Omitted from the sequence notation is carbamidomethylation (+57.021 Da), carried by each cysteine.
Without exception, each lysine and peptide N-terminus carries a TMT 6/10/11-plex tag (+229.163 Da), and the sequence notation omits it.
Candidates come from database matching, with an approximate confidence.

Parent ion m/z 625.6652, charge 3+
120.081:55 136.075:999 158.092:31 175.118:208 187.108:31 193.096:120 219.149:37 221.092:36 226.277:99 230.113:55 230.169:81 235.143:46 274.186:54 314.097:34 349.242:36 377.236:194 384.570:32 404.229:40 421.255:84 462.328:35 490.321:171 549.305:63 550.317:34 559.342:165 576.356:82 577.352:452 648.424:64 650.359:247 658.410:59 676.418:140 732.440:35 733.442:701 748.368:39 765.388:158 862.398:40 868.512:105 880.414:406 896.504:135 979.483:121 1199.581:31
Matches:
1) FISVGYVDDTQFVR | 0.99
PTMs: only the fixed ones
Intensity explained: 90%
Cleavages seen: 12 of 13
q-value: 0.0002
Residues the ladder does not order: T10-Q11
Peaks accounted for: immonium Y (136.075) | b(5) (733.442) | b(3) (577.352) | y(7) (880.414) | y(5) (650.359) | y(1) (175.118) | b(1) (377.236) | b(2) (490.321) | b(3)-H2O (559.342) | y(6) (765.388) | b(4) (676.418) | b(6) (896.504) | y(8) (979.483) | int(GY-CO) (193.096) | a(6) (868.512) | y(3) (421.255) | intact tag (230.169) | a(4) (648.424) | b(4)-H2O (658.410) | immonium F (120.081) | int(TQ) (230.113) | y(2) (274.186) | y(7)-H2O (862.398) | y(3)-NH3 (404.229) | int(GY) (221.092) | a(1) (349.242) | a(2) (462.328) | y(1)-NH3 (158.092) | int(SV) (187.108)

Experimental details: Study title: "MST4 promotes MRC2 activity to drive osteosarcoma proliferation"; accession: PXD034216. Organism of origin: Homo sapiens. The proteins had been digested by trypsin. Mass spectrometer: Orbitrap Fusion. Fragmentation method: HCD.